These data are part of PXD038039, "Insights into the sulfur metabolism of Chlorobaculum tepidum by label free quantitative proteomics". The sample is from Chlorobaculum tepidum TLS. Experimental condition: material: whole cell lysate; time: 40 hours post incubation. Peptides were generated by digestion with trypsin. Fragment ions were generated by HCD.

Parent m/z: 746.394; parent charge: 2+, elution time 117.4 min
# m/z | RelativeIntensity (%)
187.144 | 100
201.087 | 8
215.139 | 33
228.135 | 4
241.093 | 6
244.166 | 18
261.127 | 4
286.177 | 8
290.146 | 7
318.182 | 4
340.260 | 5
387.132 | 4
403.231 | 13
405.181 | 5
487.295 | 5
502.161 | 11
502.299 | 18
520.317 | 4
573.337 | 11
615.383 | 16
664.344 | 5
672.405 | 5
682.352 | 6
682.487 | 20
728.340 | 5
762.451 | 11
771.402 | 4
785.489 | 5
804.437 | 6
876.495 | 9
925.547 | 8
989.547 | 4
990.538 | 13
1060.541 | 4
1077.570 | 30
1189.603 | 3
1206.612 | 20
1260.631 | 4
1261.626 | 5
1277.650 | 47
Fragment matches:
mz,ion
187.14,a2
201.09,internal-AE
215.14,b2
286.18,b3
290.15,y2
403.23,y3
502.30,y4
615.38,y5
762.45,y6
876.50,y7
990.54,y8
1060.54,y9-NH3
1077.57,y9
1206.61,y10
1260.63,y11-NH3
1261.63,y11-NH3 isotope
1277.65,y11
Top candidate: TIAESNNFIVLDR (prob. 99%)
Theoretical neutral mass: 1490.7729 Da
Share of listed intensity explained: 69%
Bonds covered: 10 of 12
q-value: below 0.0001
Protein: Type I restriction enzyme endonuclease subunit (hsdR, Q8KBB1)
Protein positions: 10-22
Stretches of unproven order: T1-I2, D12-R13